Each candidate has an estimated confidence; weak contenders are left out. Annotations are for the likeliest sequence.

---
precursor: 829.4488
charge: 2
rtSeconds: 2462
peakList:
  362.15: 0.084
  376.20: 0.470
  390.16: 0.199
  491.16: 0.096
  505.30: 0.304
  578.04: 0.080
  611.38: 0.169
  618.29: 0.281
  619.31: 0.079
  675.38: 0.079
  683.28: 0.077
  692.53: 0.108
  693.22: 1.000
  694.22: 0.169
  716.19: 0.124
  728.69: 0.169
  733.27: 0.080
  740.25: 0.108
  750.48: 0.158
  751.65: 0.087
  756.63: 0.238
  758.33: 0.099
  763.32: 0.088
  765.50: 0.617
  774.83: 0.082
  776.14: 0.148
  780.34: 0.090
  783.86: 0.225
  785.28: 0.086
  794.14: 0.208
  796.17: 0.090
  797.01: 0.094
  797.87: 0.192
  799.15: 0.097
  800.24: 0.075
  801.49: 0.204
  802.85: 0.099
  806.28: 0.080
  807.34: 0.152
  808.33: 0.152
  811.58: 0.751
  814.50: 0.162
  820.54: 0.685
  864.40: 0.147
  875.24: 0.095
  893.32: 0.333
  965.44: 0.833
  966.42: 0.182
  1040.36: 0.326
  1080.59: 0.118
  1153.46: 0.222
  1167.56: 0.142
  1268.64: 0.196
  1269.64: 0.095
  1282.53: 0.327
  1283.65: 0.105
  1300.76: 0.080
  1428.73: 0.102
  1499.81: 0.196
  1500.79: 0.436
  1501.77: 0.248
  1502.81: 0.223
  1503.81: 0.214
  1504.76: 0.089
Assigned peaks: 376.20 y1; 505.30 y2; 618.29 y3; 765.50 y4; 864.40 y5; 965.44 y6; 1080.59 y7; 1167.56 y8; 1268.64 y9; 390.16 b1; 491.16 b2; 578.04 b3; 693.22 b4; 794.14 b5; 893.32 b6; 1040.36 b7; 1153.46 b8; 1282.53 b9; 675.38 b4-18; 875.24 b6-18; 362.15 a1; 820.54 prec-18^2+; 619.31 y3 iso1; 694.22 b4 iso1; 966.42 y6 iso1; 1269.64 y9 iso1; 1283.65 b9 iso1
Shortlist:
  (tmt)-C(cam)TSDTVFLEK(tmt) [near certain]
Formula: C67[13C]8H122N14[15N]2O23S | Error: +1.9 ppm | Bond coverage: 9 of 9 | Species: Homo sapiens

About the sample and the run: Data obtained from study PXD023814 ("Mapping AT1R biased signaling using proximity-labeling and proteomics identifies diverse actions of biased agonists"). Derived from Homo sapiens. Proteins were cut into peptides with trypsin. Acquired with CID fragmentation. The fragment scans are low resolution (about ±0.5 m/z).